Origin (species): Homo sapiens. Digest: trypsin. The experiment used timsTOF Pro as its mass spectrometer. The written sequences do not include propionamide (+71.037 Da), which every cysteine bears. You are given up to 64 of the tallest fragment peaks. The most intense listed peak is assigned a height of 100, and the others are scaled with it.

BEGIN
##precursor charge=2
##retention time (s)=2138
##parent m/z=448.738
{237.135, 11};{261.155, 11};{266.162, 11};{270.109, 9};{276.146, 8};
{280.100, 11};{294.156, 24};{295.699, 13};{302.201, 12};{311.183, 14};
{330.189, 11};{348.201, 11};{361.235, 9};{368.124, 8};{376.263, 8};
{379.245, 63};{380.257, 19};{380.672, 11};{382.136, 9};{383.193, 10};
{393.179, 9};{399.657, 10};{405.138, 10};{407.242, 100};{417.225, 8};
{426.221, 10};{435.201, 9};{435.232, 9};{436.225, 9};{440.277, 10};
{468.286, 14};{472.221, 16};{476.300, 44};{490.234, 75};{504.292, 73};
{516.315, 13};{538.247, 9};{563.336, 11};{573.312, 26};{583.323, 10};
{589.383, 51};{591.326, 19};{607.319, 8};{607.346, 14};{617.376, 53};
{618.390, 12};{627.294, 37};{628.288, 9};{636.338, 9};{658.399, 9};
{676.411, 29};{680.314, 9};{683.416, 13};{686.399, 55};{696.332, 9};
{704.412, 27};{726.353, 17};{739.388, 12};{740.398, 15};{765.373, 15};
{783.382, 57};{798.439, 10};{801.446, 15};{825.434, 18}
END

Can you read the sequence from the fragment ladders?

With a charge of 2+, the precursor at m/z 448.738 amounts to 895.461 Da as a neutral molecule.

y ladder (C-terminus first), start = water + proton (19.018):
y2 280.100: +261.082 = perhaps C(+71.04) + S, or M(+15.99) + N (order unknown)
y3 393.179: +113.079 = L/I
y4 490.234: +97.055 = P
y5 627.294: +137.060 = H
y6 726.353: +99.059 = V
y7 783.382: +57.029 = G
MH+ exceeds the last y ion by 113.09, corresponding to L/I

b-ion series, N-terminus onward, starting at 1.007 (a proton):
b 407.242: +406.235 = an unread stretch
b 504.292: +97.050 = P
b 617.376: +113.084 = L/I
b 704.412: +87.036 = S
Gap from the last b ion to MH+ - H2O: 174.05 = C(+71.04)

Match = LGVHPLSC, mass (calc.) = 895.459 Da. Telling L from I takes more than these masses.

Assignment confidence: 99%
Peak labels: 407.242 is b4, 490.234 is y4, 504.292 is b5, 379.245 is a4, 783.382 is y7, 686.399 is b7-H2O, 617.376 is b6, 589.383 is a6, 476.300 is a5, 627.294 is y5, 676.411 is a7, 704.412 is b7, 294.156 is GVH internal, 726.353 is y6, 472.221 is y4-H2O, 765.373 is y7-H2O, 348.201 is HPL internal, 237.135 is VH internal, 280.100 is y2, 383.193 is y7-H2O(2+), 393.179 is y3